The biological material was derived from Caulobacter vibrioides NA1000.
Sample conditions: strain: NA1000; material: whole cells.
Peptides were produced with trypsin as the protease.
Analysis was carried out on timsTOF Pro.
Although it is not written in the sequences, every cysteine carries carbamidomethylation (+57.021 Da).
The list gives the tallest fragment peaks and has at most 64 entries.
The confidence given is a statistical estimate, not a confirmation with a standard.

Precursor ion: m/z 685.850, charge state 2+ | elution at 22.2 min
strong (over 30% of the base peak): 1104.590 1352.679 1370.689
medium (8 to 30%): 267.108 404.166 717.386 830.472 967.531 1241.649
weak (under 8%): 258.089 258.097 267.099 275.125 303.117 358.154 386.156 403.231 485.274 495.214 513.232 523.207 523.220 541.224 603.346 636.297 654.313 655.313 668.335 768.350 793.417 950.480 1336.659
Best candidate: EHHHLNSLIDR
How sure: 0.99
Mods: none; Elemental formula: C58H91N21O18; Calculated mass: 1369.6851 Da; Backbone bonds with an ion: 7 of 10; Observed mass: 1369.685 Da
Fragment matches: 267.108 b2, 275.125 HH internal, 386.156 b3-H2O, 403.231 y3, 404.166 b3, 513.232 a4, 523.220 b4-H2O, 541.224 b4, 603.346 y5, 636.297 b5-H2O, 654.313 b5, 717.386 y6, 768.350 b6, 830.472 y7, 967.531 y8, 1104.590 y9, 1241.649 y10, 1370.689 precursor